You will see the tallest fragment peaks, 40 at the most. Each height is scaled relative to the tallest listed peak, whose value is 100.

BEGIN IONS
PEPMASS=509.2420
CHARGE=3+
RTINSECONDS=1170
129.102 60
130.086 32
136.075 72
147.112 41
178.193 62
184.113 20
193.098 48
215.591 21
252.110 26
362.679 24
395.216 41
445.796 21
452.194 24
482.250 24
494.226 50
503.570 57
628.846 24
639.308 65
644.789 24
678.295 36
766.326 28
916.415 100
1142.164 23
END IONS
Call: RTHSQGGYGSQGYK (90%)
Mods: none; Elemental formula: C64H96N22O22; Theoretical neutral mass: 1524.7070 Da; Precursor error: -1.8 ppm; Matched intensity: 56%; Cleavages seen: 6 of 13; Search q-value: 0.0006; Protein's organism: Homo sapiens; Precursor neutral mass: 1524.704 Da
Peaks accounted for: 916.415 [y9]; 136.075 [imm. Y]; 639.308 [y6]; 129.102 [y1-H2O]; 503.570 [parent-NH3(3+)]; 147.112 [y1]; 395.216 [b3]; 130.086 [y1-NH3]; 482.250 [b4]; 362.679 [b7(2+)]

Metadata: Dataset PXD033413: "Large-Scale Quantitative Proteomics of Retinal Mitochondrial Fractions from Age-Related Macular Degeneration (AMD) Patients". Sample source (organism): Homo sapiens. Sample conditions: material: retinal pigment epithelium, organelle-enriched fraction; clinical group: early AMD (Minnesota Grading System stage 2). Peptides were produced with trypsin as the protease. Instrument = Orbitrap Fusion Lumos.